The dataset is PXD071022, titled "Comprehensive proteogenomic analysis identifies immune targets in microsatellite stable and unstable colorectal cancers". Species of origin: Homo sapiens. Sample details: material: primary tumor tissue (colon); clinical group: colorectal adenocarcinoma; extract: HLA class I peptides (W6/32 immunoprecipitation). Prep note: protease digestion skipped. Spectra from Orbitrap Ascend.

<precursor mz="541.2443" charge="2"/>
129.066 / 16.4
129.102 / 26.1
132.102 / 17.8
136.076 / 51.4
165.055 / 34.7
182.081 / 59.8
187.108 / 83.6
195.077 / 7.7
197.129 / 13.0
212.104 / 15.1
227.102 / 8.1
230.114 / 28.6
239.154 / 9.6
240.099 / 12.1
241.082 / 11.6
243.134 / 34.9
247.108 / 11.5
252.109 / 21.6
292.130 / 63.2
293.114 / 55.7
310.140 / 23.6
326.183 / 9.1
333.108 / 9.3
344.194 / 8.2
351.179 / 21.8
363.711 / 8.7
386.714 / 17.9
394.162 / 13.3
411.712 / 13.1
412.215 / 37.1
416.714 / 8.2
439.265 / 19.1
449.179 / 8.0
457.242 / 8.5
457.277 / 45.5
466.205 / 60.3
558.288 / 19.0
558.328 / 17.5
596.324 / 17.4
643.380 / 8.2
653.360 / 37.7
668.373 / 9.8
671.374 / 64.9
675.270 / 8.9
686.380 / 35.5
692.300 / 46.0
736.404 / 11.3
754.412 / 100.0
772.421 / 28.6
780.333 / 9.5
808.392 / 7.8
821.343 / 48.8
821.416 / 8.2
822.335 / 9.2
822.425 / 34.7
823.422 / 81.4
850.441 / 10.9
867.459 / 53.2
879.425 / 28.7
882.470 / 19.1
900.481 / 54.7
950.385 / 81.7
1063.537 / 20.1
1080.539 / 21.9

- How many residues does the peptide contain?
  Length: 9 residues.

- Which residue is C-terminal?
  Leucine or isoleucine, written L/I.

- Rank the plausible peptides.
  NHVDPEEEI (high, 99%)

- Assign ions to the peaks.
  132.102	y1
243.134	y2-H2O
252.109	b2
351.179	b3
449.179	b4-NH3
466.205	b4
675.270	b6-NH3
692.300	b6
821.343	b7
950.385	b8

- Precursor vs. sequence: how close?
  Against the calculated m/z of 541.2435, the error is +1.6 ppm.

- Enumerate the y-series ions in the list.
  y1.